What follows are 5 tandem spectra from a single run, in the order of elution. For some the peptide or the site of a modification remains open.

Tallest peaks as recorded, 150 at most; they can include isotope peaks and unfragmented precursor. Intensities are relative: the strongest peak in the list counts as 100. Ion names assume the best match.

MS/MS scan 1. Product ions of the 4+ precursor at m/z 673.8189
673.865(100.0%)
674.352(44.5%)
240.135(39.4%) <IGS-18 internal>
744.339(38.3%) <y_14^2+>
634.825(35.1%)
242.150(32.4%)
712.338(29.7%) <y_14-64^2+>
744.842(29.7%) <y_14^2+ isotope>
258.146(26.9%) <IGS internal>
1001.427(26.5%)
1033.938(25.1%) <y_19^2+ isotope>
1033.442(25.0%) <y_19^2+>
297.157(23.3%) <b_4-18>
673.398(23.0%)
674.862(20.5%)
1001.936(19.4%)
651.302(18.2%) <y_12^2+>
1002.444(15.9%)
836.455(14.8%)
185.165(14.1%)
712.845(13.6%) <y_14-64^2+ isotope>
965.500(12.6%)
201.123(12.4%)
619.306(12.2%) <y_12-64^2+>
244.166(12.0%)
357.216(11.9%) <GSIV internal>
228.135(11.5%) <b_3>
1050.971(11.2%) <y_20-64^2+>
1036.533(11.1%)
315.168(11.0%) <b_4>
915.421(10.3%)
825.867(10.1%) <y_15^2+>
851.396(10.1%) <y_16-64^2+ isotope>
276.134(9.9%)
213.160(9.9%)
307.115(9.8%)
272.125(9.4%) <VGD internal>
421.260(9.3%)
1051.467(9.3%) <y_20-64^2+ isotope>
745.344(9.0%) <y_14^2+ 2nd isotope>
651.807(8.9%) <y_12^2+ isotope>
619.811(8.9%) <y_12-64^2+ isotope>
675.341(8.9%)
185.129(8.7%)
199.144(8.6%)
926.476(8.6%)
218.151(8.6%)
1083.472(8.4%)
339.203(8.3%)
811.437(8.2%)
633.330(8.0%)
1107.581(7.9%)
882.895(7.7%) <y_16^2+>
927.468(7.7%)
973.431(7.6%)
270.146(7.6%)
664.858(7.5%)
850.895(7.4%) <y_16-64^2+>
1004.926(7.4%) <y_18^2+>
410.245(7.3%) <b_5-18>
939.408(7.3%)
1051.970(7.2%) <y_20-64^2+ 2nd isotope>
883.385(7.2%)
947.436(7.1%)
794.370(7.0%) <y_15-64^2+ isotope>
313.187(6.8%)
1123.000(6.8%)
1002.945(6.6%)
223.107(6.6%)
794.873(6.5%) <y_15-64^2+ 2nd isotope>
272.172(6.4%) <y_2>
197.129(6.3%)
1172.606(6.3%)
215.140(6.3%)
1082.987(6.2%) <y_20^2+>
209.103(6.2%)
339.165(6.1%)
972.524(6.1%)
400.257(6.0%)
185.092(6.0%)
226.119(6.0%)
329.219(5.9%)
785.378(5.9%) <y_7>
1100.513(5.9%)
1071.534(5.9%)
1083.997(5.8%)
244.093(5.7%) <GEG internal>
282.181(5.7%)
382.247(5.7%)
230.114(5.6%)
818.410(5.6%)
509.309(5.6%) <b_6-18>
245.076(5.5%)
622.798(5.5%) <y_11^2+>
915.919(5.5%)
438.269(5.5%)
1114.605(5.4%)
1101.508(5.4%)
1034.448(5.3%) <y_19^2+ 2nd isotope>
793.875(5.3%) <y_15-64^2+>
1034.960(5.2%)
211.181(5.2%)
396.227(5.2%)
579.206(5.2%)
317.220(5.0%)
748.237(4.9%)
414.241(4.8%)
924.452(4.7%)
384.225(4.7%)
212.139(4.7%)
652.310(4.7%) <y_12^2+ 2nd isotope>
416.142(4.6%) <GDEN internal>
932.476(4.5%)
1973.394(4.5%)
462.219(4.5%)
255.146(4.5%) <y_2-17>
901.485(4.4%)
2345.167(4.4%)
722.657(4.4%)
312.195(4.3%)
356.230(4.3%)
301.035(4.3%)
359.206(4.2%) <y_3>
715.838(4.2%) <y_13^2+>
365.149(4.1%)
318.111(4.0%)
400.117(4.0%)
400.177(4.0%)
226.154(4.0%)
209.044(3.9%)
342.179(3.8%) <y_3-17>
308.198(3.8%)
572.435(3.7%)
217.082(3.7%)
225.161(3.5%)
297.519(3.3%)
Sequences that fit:
* GIGSIVVGDENYGEGSSREHAAM(+15.99)SPR picked at isotope +1 (very high, 98%)
Theoretical neutral mass: 2690.2355 Da
Stretches of unproven order: G1-G3, I5-V6, D9-E10, S16-E19, H20-M23, P25-R26

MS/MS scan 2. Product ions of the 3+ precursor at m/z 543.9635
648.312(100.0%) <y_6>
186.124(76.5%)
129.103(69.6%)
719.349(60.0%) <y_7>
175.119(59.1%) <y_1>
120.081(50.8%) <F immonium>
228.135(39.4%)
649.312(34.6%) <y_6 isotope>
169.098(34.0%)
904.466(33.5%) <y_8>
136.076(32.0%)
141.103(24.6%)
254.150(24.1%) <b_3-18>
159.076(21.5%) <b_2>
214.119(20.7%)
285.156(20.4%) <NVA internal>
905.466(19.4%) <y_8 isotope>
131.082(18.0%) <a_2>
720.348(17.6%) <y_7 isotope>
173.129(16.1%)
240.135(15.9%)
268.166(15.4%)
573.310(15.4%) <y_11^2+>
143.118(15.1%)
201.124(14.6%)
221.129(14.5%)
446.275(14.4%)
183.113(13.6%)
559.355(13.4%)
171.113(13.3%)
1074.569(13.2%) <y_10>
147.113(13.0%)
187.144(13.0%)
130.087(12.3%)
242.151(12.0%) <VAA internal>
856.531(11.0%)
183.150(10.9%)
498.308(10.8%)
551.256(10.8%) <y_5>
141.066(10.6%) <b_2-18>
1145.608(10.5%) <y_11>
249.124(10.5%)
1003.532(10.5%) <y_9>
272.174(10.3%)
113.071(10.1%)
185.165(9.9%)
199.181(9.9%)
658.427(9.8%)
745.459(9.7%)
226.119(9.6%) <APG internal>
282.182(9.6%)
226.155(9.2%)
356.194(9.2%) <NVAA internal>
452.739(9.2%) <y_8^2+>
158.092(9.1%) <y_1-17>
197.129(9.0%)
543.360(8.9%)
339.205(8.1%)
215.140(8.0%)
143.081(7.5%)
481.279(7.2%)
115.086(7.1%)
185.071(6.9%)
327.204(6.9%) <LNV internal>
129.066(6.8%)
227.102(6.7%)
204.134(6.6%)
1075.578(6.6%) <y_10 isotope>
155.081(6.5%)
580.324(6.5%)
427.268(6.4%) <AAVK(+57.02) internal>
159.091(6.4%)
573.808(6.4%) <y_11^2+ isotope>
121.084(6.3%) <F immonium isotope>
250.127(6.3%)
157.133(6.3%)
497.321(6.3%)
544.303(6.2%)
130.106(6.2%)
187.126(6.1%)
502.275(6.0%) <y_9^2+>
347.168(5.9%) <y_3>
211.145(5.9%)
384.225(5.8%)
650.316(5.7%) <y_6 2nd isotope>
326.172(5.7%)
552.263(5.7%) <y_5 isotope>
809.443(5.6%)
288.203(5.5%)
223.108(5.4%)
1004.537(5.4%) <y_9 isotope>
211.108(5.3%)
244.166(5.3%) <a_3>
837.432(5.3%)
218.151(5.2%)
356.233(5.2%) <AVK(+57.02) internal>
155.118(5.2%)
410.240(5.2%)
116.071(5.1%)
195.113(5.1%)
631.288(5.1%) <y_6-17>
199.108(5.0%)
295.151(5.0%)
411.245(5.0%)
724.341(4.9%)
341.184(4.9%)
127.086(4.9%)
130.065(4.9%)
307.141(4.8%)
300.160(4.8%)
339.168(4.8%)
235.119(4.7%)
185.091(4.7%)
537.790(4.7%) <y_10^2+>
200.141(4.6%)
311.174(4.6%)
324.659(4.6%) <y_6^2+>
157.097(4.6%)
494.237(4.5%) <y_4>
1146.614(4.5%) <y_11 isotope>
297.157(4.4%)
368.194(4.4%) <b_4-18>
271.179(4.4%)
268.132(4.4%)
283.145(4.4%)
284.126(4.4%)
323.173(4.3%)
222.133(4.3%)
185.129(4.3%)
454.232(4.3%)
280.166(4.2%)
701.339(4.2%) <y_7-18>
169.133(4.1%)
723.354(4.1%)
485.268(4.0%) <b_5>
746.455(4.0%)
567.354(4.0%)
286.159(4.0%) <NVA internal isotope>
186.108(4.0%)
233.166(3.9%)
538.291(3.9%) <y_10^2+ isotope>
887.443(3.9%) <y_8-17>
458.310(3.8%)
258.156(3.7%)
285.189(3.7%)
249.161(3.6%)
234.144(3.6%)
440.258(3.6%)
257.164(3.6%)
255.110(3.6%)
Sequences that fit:
* GTLNVAAVK(+57.02)APGFGDR (high, 90%)
Theoretical neutral mass: 1628.8635 Da
Stretches of unproven order: G1-T2, L3-V5, G14-D15

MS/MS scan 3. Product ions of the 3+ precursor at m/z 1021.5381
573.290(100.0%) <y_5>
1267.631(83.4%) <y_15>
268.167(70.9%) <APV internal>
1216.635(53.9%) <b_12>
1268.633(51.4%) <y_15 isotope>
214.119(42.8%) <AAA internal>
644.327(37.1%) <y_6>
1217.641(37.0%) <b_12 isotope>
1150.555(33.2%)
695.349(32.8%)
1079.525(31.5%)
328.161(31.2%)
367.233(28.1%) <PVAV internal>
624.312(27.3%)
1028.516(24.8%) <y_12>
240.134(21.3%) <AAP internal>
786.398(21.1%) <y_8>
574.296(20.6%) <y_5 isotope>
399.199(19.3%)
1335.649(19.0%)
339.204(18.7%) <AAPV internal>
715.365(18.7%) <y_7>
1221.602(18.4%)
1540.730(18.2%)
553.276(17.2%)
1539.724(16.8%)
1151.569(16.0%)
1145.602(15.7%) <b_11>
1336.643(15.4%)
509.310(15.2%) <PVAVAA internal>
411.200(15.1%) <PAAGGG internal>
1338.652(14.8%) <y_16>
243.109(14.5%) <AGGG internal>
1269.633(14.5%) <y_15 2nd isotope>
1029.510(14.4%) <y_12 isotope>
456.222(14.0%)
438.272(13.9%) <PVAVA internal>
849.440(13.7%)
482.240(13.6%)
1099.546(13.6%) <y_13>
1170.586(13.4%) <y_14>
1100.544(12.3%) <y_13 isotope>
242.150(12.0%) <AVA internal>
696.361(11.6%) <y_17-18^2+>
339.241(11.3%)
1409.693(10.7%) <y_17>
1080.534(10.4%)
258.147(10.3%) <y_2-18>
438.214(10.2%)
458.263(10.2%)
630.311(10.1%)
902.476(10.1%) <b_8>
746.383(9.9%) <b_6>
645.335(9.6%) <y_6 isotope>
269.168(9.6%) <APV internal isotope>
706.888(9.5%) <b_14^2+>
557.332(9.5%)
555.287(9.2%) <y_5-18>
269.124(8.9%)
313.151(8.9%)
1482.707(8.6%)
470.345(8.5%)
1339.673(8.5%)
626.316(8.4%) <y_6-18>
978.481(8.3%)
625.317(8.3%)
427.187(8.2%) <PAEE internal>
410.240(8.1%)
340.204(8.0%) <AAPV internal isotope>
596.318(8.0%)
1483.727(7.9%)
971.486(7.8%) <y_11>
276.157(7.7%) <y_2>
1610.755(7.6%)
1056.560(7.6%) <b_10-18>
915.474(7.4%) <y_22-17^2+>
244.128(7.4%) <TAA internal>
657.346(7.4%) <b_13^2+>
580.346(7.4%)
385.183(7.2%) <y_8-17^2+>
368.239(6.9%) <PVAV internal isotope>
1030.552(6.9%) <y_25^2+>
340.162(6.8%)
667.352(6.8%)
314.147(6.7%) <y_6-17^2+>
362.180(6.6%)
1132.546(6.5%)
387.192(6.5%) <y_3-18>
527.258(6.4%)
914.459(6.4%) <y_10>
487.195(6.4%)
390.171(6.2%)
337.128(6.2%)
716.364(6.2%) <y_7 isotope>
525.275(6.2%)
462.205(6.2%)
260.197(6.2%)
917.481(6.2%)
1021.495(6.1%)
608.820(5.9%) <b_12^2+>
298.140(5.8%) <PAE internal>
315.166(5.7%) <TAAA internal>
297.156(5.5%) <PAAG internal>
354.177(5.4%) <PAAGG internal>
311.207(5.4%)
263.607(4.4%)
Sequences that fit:
* GLENK(+57.02)FGVTAAAPVAVAAAPAAGGGAAAAPAEEK (low, 45%)
* (+57.02)-GLENKFGVTAAAPVAVAAAPAAGGGAAAAPAEEK (very low, 15%)
* GLE(+57.02)NKFGVTAAAPVAVAAAPAAGGGAAAAPAEEK (very low, 10%)

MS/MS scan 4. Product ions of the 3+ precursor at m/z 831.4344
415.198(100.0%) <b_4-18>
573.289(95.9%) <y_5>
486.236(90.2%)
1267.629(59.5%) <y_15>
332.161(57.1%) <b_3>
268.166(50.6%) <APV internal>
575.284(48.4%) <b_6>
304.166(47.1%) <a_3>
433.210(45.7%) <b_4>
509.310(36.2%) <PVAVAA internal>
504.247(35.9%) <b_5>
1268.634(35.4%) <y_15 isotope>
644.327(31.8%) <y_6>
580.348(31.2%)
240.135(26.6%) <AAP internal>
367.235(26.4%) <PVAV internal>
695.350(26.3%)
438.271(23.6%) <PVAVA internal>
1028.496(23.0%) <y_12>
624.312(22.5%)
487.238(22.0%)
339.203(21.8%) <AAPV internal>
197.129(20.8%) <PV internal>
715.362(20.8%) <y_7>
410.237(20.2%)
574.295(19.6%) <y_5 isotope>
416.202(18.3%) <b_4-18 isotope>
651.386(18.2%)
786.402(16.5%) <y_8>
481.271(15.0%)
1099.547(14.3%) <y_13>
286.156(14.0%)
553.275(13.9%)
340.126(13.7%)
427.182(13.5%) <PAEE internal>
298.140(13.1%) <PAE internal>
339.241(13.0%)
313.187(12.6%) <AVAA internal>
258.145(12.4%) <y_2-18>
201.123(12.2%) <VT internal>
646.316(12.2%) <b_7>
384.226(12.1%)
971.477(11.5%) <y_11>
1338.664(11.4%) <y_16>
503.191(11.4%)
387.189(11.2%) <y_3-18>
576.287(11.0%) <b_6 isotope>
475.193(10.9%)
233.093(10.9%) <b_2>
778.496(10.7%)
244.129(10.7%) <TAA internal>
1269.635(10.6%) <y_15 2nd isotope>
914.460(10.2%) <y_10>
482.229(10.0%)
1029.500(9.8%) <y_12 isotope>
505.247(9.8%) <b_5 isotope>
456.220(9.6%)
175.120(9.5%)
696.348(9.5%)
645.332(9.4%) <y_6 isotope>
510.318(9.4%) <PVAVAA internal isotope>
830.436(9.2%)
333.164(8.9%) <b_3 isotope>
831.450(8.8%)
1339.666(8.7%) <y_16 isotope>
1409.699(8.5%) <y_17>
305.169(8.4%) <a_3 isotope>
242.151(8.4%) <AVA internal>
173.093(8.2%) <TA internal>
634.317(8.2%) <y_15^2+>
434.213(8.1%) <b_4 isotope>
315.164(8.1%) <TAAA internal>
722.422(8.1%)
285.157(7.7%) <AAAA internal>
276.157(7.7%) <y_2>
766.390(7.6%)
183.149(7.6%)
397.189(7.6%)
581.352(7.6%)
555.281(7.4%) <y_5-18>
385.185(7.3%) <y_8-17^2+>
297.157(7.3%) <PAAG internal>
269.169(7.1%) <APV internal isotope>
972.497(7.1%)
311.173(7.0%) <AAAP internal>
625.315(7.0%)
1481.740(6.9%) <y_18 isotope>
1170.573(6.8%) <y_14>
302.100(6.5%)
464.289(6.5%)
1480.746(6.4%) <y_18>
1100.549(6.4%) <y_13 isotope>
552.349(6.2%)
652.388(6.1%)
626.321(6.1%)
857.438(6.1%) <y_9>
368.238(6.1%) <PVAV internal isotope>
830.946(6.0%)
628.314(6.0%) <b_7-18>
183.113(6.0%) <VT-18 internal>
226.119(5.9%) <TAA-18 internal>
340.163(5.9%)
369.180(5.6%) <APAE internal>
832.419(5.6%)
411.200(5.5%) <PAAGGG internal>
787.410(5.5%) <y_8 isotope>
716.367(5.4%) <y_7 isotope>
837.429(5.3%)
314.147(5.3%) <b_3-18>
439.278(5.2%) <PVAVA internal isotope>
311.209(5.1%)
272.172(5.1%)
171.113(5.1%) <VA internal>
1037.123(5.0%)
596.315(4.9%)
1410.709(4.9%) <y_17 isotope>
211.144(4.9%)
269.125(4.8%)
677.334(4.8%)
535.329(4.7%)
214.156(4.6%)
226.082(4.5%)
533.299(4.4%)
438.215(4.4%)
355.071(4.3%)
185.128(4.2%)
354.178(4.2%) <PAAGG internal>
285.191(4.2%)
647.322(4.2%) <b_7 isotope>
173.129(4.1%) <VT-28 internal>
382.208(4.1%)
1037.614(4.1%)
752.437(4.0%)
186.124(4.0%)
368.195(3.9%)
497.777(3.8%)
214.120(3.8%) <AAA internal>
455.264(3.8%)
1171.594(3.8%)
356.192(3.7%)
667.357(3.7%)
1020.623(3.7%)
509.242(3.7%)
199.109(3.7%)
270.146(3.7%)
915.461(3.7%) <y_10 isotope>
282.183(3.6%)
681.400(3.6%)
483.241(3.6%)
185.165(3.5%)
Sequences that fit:
* (+27.99)-FGVTAAAPVAVAAAPAAGGGAAAAPAEEK (high, 90%)
Theoretical neutral mass: 2491.2707 Da
Stretches of unproven order: F1-G2, P8-V11, P25-E27, E28-K29

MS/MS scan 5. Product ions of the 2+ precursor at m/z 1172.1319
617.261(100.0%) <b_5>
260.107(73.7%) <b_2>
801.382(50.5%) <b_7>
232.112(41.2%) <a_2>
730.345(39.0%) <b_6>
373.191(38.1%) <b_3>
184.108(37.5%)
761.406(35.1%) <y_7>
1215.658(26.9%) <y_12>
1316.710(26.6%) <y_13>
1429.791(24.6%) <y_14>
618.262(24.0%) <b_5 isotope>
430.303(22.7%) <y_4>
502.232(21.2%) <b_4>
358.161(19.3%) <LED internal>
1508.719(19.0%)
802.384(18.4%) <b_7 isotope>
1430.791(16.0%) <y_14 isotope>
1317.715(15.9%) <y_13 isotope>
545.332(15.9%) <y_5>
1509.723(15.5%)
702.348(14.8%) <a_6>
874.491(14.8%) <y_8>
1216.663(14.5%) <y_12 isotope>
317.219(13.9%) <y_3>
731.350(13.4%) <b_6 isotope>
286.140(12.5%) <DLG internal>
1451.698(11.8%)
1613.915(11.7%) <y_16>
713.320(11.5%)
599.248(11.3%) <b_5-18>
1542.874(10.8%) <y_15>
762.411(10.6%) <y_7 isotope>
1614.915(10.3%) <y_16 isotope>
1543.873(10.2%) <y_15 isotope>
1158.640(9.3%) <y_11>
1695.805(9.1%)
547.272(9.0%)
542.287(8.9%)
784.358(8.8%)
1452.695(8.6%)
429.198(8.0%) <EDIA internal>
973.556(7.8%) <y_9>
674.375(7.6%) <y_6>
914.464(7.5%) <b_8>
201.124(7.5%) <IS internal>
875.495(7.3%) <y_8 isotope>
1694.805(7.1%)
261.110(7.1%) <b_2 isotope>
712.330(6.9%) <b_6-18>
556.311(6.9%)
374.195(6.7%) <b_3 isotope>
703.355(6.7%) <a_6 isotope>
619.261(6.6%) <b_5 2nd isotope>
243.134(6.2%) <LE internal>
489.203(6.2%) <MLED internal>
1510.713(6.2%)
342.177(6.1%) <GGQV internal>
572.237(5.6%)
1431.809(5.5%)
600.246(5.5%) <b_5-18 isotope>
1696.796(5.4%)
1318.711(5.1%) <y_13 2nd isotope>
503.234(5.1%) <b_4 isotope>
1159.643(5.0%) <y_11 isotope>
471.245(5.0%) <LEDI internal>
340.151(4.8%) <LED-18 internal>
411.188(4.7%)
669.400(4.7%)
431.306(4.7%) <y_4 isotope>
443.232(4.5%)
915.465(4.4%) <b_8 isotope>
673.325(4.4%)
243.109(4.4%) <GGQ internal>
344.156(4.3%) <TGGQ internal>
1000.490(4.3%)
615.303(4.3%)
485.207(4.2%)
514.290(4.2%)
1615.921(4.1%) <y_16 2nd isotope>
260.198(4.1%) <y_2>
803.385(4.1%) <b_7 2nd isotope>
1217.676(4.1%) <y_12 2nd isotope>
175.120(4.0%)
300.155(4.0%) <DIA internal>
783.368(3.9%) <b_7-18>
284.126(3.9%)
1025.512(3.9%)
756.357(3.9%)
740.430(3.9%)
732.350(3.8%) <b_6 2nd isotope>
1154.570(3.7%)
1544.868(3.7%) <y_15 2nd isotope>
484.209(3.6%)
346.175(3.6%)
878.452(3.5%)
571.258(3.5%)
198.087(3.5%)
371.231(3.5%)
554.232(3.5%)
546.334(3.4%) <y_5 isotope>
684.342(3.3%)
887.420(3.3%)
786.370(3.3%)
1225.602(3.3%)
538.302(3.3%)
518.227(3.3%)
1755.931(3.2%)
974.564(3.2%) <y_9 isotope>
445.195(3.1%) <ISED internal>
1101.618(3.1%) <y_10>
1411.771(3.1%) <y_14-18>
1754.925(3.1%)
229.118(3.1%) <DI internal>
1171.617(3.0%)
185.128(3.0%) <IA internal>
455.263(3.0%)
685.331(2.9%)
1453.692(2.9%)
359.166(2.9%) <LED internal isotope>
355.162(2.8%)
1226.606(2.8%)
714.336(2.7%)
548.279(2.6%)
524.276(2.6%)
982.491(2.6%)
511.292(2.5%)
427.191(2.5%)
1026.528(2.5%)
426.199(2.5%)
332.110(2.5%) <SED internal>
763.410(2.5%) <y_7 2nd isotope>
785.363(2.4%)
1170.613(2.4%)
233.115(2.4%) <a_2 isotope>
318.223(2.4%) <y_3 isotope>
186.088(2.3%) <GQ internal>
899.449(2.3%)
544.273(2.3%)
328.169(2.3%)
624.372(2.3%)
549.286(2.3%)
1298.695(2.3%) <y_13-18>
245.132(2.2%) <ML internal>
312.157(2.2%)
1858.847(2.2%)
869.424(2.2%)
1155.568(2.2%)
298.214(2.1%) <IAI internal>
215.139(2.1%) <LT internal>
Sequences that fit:
* (+57.02)-AMLEDIAILTGGQVISEDLGIK (moderate, 70%)

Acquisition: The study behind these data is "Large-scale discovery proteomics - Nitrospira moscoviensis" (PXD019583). The biological source of the sample is Nitrospira moscoviensis. Recorded for this sample: strain: M-1; genome: NZ_CP011801.1; material: cells; medium: NOB mineral salts medium with nitrite; setting: membrane bioreactor, steady state; extract: membrane protein fraction (DDM solubilised). Cleaved with trypsin. Mass spectrometer used: Q Exactive.